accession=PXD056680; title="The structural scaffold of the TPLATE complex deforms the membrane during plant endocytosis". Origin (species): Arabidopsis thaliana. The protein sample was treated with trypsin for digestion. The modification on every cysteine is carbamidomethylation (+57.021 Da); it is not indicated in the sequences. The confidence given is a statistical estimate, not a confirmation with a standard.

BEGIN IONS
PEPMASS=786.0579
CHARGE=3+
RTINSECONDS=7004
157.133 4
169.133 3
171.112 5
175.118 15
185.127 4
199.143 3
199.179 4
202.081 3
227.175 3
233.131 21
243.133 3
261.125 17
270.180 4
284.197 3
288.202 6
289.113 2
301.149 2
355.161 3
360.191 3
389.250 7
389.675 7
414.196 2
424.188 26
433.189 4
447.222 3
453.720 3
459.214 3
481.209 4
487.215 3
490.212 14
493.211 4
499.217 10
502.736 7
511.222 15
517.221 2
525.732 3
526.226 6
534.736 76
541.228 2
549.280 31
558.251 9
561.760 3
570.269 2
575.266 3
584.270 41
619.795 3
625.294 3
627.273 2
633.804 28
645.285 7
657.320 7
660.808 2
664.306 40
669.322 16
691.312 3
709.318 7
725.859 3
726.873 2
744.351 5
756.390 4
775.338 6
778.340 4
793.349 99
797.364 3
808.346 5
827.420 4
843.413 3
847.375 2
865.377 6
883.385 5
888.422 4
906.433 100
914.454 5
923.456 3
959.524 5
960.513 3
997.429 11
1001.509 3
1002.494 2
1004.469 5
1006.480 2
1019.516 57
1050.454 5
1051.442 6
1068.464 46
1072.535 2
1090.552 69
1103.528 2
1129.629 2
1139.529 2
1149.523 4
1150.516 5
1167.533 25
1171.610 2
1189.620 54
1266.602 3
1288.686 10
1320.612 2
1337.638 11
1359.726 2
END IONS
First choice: M[+15.9949]LYSPTSSNAVVAILEDCTIR
Chance of being right: 99%
Alternatives: n/a
Modifications: oxidation on M1
Formula: C100H166N26O35S2
Monoisotopic mass: 2355.1450 Da
Matched intensity: 72%
Cleavages seen: 17 of 20
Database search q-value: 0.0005
Precursor neutral mass: 2355.152 Da
Peak identities: internal AI-28 = 157.133, internal AV = 171.112, y1 = 175.118, internal AI = 185.127, internal VV = 199.143, internal IL-28 = 199.179, internal SN = 202.081, internal IL = 227.175, a2 = 233.131, internal LE = 243.133, b2 = 261.125, internal AVV = 270.180, internal VAI = 284.197, y2 = 288.202, internal SSN = 289.113, b3-64 = 360.191, y3 = 389.250, b3 = 424.188, b4-64 = 447.222, y7(2+) = 453.720, internal PTSSN = 487.215, b4-18 = 493.211, b4 = 511.222, y4 = 549.280, internal PTSSNA = 558.251, y5 = 664.306, b6-18 = 691.312, b6 = 709.318, y6-18 = 775.338, b7-18 = 778.340, y6 = 793.349, b8-18 = 865.377, b8 = 883.385, y7-18 = 888.422, y7 = 906.433, b9 = 997.429, y8-18 = 1001.509, y8-17 = 1002.494, b10-64 = 1004.469, y8 = 1019.516, b10-18 = 1050.454, b10-17 = 1051.442, b10 = 1068.464, y9-18 = 1072.535, y9 = 1090.552, b11-64 = 1103.528, b11-18 = 1149.523, b11-17 = 1150.516, b11 = 1167.533, y10-18 = 1171.610, y10 = 1189.620, b12 = 1266.602, y11 = 1288.686, b13-17 = 1320.612, b13 = 1337.638, y12 = 1359.726